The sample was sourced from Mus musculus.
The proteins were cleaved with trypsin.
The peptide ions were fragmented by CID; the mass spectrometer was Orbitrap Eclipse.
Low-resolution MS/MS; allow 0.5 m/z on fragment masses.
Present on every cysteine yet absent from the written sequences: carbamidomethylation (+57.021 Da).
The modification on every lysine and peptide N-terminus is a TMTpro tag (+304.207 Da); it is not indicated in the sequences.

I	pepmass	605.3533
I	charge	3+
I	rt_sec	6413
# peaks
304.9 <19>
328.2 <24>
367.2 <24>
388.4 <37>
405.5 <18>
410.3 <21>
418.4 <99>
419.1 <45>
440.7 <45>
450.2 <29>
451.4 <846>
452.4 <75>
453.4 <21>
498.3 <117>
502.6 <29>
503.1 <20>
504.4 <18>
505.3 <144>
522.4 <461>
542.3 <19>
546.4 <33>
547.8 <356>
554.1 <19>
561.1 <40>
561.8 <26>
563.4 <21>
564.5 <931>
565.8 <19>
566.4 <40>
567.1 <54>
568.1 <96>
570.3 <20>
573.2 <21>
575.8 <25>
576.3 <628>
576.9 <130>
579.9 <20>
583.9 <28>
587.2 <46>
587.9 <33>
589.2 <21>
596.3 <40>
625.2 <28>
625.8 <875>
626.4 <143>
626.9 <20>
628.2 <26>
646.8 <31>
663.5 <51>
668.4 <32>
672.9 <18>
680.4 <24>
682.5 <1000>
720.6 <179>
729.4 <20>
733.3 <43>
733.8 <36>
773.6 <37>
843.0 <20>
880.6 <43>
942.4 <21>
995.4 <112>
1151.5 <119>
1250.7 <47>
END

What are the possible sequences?
NQWFDVGVIK 0.99

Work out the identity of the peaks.
- 410.3: y5^2+
- 451.4: y1
- 452.4: y1 M+1
- 498.3: b5^2+
- 547.8: b6^2+
- 564.5: y2
- 576.3: b7^2+
- 625.8: b8^2+
- 663.5: y3
- 682.5: b9^2+
- 720.6: y4
- 733.3: b3
- 880.6: b4
- 995.4: b5
- 1151.5: b7
- 1250.7: b8